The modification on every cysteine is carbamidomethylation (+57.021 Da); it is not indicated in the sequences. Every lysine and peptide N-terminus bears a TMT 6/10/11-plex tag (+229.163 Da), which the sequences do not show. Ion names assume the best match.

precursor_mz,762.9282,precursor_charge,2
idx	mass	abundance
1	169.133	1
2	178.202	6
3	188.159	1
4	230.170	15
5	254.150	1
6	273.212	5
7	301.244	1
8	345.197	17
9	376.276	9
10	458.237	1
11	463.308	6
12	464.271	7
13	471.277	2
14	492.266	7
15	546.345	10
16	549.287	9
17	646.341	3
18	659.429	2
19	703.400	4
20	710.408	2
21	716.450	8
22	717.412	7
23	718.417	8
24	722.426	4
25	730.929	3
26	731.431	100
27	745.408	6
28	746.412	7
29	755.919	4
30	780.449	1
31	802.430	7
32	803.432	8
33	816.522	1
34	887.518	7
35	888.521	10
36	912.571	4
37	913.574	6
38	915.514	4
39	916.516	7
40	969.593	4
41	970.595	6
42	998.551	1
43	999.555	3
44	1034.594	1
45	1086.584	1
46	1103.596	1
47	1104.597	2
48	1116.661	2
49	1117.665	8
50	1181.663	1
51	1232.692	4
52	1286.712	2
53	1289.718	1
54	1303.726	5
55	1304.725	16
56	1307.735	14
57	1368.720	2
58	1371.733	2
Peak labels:
230.17  intact tag
345.20  b1
376.28  y1
463.31  y2
464.27  a2
492.27  b2
546.35  y3-CH4SO
549.29  b3
646.34  b4
659.43  y4-CH4SO
716.45  y5-CH4SO
717.41  a5
730.93  precursor-CH4SO^2+
745.41  b5
780.45  y5
802.43  b6
887.52  a7
912.57  y7-CH4SO
915.51  b7
969.59  y8-CH4SO
998.55  b8-CH4SO
1116.66  y9-CH4SO
Top hit: DFGPVGIM(+15.99)SK, 99%
Calculated monoisotopic mass: 1523.8423 Da | Share of listed intensity explained: 36% | Protein: Cytochrome P450 3A11 (Cyp3a11, Q64459) | Protein positions: 107-116 | Species: Mus musculus | Order not fixed by the main ion series: none

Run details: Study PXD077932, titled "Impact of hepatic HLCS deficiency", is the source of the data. The sample was obtained from Mus musculus. For digestion, trypsin was used. Note that the data were acquired on Orbitrap Fusion Lumos with HCD fragmentation.